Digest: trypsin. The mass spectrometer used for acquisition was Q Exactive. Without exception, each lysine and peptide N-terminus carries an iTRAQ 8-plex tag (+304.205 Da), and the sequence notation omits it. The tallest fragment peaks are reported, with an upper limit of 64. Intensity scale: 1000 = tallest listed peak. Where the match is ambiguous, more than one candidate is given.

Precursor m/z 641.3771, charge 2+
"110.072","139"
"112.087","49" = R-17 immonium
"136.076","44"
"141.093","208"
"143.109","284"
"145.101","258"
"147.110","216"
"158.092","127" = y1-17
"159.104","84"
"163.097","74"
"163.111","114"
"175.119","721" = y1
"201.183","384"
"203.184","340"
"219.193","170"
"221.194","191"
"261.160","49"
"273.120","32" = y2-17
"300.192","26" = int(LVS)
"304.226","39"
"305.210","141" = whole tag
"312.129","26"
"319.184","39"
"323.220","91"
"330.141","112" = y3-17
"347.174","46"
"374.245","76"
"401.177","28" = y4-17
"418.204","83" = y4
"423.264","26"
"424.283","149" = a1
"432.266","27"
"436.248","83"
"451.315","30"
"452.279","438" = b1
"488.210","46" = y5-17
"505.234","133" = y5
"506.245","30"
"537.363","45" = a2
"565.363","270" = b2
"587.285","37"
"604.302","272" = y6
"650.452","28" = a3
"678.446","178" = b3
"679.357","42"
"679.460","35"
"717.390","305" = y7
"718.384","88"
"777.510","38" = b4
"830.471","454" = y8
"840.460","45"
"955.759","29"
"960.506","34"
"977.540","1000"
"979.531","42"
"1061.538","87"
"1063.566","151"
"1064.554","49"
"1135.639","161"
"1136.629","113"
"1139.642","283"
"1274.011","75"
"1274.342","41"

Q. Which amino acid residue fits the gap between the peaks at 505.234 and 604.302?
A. The peaks are 99.068 apart, matching valine (V) with residue mass 99.068.

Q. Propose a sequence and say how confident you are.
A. FLLVSAGDR (very strong, 99%)

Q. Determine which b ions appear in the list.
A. b1, b2, b3 and b4.

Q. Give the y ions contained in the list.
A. y1, y4, y5, y6, y7 and y8.

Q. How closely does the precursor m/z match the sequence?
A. Using the theoretical m/z of 641.3770, one obtains an error of +0.1 ppm.